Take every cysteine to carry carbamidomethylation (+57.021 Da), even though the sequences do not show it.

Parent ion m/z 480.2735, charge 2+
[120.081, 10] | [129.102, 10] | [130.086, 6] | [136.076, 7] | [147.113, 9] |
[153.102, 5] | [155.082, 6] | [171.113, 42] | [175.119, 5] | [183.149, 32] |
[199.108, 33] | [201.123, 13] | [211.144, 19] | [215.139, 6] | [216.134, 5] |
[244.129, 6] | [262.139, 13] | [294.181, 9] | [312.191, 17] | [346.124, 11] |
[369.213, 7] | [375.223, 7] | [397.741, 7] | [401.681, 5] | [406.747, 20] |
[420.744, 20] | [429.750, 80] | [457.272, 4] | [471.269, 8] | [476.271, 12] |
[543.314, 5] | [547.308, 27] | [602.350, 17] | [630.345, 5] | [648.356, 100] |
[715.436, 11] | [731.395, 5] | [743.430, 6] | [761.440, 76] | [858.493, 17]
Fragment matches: 147.113 [y1], 262.139 [y2], 375.223 [y3], 476.271 [y4], 547.308 [y5], 648.356 [y6], 761.440 [y7], 858.493 [y8], 429.750 [y8²⁺], 199.108 [b2], 312.191 [b3], 129.102 [y1-H2O], 130.086 [y1-NH3], 244.129 [y2-H2O], 630.345 [y6-H2O], 743.430 [y7-H2O], 420.744 [y8-H2O²⁺], 294.181 [b3-H2O], 171.113 [a2], 471.269 [precursor-H2O²⁺], 183.149 [internal PL-CO], 211.144 [internal PL], 215.139 [internal LT]
Sequence: TPLTATLS[+27.9949]K (0.90)
Modifications: formylation on S8 | Error: -1.1 ppm | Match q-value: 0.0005 | From protein: Immunoglobulin heavy constant alpha 1 (IGHA1, P01876) | Position in protein: 213-221 | Precursor neutral mass: 958.532 Da | Residues the ladder does not order: none

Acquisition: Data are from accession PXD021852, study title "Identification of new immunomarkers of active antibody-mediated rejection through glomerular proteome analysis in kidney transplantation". This sample is of Homo sapiens origin. Enzyme used for proteolysis: trypsin. Instrument of acquisition: Orbitrap Fusion Lumos.